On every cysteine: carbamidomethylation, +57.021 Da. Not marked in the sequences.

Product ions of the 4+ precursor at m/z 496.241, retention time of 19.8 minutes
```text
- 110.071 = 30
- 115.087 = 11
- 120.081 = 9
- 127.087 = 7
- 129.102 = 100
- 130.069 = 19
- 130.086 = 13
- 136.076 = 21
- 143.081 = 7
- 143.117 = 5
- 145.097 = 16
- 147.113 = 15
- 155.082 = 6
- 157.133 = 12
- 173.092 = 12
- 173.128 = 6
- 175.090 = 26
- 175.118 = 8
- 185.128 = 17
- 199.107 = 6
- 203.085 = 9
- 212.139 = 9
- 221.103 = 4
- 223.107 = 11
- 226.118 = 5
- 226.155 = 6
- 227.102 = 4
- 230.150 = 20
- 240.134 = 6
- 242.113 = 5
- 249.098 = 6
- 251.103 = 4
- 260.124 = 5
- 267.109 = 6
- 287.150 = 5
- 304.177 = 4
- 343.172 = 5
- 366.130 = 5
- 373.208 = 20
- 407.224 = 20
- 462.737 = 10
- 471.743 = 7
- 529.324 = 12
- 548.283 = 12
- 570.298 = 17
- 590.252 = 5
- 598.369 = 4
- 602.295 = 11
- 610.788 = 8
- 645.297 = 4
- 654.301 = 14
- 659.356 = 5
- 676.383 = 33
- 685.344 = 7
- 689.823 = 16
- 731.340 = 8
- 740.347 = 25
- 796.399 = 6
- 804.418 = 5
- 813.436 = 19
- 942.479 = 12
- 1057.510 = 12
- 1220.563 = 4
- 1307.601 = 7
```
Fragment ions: 147.113 [y1] | 373.208 [y3] | 676.383 [y5] | 813.436 [y6] | 407.224 [y6++] | 942.479 [y7] | 471.743 [y7++] | 1057.510 [y8] | 1220.563 [y9] | 610.788 [y9++] | 1307.601 [y10] | 654.301 [y10++] | 689.823 [y11++] | 740.347 [y12++] | 203.085 [b2] | 129.102 [y1-H2O] | 130.086 [y1-NH3] | 130.069 [y2-NH3++] | 659.356 [y5-NH3] | 462.737 [y7-H2O++] | 645.297 [y10-H2O++] | 731.340 [y12-H2O++] | 175.090 [a2] | 115.087 [internal AA-CO] | 143.081 [internal AA] | 145.097 [internal AT-CO] | 155.082 [internal AT-H2O] | 173.092 [internal AT] | 199.107 [internal PE-CO] | 212.139 [internal TK-H2O] | 223.107 [internal SY-CO] | 227.102 [internal PE] | 230.150 [internal TK] | 242.113 [internal TAS-H2O] | 249.098 [internal EH-H2O] | 251.103 [internal SY] | 260.124 [internal TAS] | 267.109 [internal EH] | 304.177 [internal FR] | 366.130 [internal SYD] | 110.071 [H immonium] | 120.081 [F immonium] | 136.076 [Y immonium]
First choice: MAATKTASYDEHFRPEK
Match confidence: 0.99
Modified residues: none; Formula: C86H132N24O28S; Calculated monoisotopic mass: 1980.9364 Da; Matched intensity: 79%; Bonds covered: 11 of 16; Observed mass: 1980.935 Da

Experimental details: Experimental condition: run type: standard. Dissociation method: HCD. Sample: chemically synthesised peptides.